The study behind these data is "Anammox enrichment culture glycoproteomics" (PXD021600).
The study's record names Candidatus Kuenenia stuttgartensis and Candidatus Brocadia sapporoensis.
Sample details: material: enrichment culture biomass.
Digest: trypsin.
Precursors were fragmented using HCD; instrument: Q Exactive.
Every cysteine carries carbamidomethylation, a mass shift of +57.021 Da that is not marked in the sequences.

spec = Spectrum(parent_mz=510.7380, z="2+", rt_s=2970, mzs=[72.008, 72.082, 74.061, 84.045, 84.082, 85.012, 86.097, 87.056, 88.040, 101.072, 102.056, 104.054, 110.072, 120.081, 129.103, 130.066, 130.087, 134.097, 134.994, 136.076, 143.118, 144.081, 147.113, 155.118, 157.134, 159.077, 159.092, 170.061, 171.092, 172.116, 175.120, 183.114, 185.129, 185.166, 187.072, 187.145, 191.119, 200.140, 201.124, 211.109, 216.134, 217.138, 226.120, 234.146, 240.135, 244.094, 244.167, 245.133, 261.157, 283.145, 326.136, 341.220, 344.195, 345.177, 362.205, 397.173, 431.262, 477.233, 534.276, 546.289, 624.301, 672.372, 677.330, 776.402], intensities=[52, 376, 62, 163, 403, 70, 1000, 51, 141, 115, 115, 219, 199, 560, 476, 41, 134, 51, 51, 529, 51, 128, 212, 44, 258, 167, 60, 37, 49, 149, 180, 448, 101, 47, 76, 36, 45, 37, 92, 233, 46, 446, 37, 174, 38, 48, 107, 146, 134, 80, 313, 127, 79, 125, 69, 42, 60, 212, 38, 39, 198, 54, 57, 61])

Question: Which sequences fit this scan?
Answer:
1. (pyro)-QVDAFDQSK - 0.99

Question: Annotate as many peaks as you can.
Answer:
m/z 120.081: F immonium
m/z 129.103: y_1-18
m/z 183.114: a_2
m/z 84.082: K-17 immonium
m/z 72.082: V immonium
m/z 326.136: b_3
m/z 211.109: b_2
m/z 147.113: y_1
m/z 477.233: y_4
m/z 624.301: y_5
m/z 234.146: y_2
m/z 84.045: a_1
m/z 88.040: D immonium
m/z 130.087: y_1-17
m/z 345.177: y_3-17
m/z 101.072: Q immonium
m/z 344.195: y_3-18
m/z 362.205: y_3
m/z 677.330: y_6-18
m/z 216.134: y_2-18
m/z 397.173: b_4

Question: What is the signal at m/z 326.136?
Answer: m/z 326.136 is identified as b_3, representing the first 3 residues (QVD), charge 1+.

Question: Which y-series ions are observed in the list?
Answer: y1, y2, y3, y4 and y5.

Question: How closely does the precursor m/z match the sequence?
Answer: The theoretical m/z is 510.7353, which gives an error of +5.3 ppm.

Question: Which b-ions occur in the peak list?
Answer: b2, b3 and b4.